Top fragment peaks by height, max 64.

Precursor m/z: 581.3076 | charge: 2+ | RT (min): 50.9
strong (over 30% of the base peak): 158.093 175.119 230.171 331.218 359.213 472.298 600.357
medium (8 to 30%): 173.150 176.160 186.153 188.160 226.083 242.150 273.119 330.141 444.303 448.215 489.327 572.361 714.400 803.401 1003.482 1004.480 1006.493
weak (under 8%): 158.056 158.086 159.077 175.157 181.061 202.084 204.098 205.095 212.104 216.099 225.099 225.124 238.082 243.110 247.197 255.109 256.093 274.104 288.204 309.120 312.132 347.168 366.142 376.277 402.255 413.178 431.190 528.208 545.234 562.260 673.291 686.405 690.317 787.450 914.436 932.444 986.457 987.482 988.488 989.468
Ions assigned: 175.119 (y1), 347.168 (y3), 448.215 (y4), 562.260 (y5), 690.317 (y6), 803.401 (y7), 359.213 (b1), 472.298 (b2), 600.357 (b3), 714.400 (b4), 158.093 (y1-NH3), 273.119 (y2-NH3), 330.141 (y3-NH3), 431.190 (y4-NH3), 216.099 (y4-NH3++), 545.234 (y5-NH3), 673.291 (y6-NH3), 331.218 (a1), 444.303 (a2), 572.361 (a3), 686.405 (a4), 159.077 (int. TG), 242.150 (int. IQ), 243.110 (int. QN), 256.093 (int. TGD-H2O), 274.104 (int. TGD), 230.171 (whole tag)
Top candidate: (+229.16)-EIQNTGDR (high)
Mods: a TMT 6/10/11-plex tag on the N-terminus
Formula: C44[13C]4H81N14[15N]O18
Calculated mass: 1160.5989 Da
Explained intensity: 71%
From protein: Plectin (Plec, Q9QXS1)
Protein positions: 819-826
Measured neutral mass: 1160.601 Da

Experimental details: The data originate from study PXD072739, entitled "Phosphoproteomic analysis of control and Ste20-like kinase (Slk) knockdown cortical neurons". The sample originates from Mus musculus. Recorded for this sample: material: cultured cortical neurons; time: 14-15 days in vitro; medium: Basal Medium Eagle with B-27, FBS, glucose, L-glutamine; extract: phosphopeptide enrichment; mixed conditions: control vector (channels 126-128C) and Slk knockdown shRNA (channels 129N-131). Digestion enzyme: trypsin. MS/MS on Q Exactive, fragmentation by HCD.